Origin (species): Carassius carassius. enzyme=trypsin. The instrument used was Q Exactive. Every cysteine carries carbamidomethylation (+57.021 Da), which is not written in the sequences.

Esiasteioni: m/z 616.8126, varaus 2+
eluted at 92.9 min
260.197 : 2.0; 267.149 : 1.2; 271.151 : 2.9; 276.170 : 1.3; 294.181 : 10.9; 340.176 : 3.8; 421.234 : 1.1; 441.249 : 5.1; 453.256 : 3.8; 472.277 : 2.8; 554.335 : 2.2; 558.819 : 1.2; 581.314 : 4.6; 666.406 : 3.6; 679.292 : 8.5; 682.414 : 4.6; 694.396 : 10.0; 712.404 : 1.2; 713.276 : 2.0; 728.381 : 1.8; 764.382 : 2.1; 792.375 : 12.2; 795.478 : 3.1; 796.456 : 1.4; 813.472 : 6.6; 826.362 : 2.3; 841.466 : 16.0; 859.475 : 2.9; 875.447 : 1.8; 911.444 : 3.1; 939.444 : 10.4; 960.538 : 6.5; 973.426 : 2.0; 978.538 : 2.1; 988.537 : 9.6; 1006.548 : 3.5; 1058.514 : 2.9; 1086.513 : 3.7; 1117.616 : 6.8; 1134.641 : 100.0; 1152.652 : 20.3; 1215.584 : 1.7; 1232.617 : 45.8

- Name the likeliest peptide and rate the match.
  1. RNS[Phospho]LQLFFK - 99%

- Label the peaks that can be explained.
  y2 294.181
y3 441.249
y4 554.335
y6 795.478
b2 271.151
b5 679.292
b6 792.375
b7 939.444
b8 1086.513
y2-H2O 276.170
y8-H3PO4 978.538
y8-H2O 1058.514
b3-H3PO4 340.176
b4-H3PO4 453.256
b5-H3PO4 581.314
b6-H3PO4 694.396
b7-H3PO4 841.466
b7-H3PO4++ 421.234
b8-H3PO4 988.537
a6 764.382
a7 911.444
prec 1232.617

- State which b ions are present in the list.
  b2, b5, b6, b7 and b8.